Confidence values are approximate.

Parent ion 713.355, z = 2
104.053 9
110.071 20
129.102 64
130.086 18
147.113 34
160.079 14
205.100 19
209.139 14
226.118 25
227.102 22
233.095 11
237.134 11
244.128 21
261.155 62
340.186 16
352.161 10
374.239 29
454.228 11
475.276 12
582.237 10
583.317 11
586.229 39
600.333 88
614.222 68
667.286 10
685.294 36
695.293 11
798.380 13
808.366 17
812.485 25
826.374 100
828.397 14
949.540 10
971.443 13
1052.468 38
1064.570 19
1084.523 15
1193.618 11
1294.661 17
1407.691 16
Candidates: {"MTEDHVLPELNK": "99%"}
PTMs: none; Share of listed intensity explained: 82%; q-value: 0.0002
Peaks accounted for: 104.053 immonium M; 110.071 immonium H; 129.102 y1-H2O; 130.086 y1-NH3; 147.113 y1; 205.100 a2; 209.139 int HV-CO; 227.102 int PE; 233.095 b2; 237.134 int HV; 244.128 y2-NH3; 261.155 y2; 340.186 int LPE; 352.161 int DHV; 374.239 y3; 454.228 int PELN; 475.276 y8++; 586.229 a5; 600.333 y5; 614.222 b5; 798.380 a7; 808.366 b7-H2O; 812.485 y7; 826.374 b7; 949.540 y8; 1052.468 b9; 1064.570 y9; 1193.618 y10; 1294.661 y11

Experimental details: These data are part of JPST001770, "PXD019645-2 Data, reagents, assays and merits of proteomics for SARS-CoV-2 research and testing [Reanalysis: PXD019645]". The study provides deep-scale proteomes of cell lines used in SARS-CoV-2 research (Calu-3, Caco-2, ACE2-transfected A549 and Vero E6) and follows proteome changes in Vero E6 cells on viral infection. It also builds spectral libraries for DIA and PRM assays of SARS-CoV-2 proteins. The peptides result from digestion with trypsin. Instrument of acquisition: Orbitrap Fusion Lumos.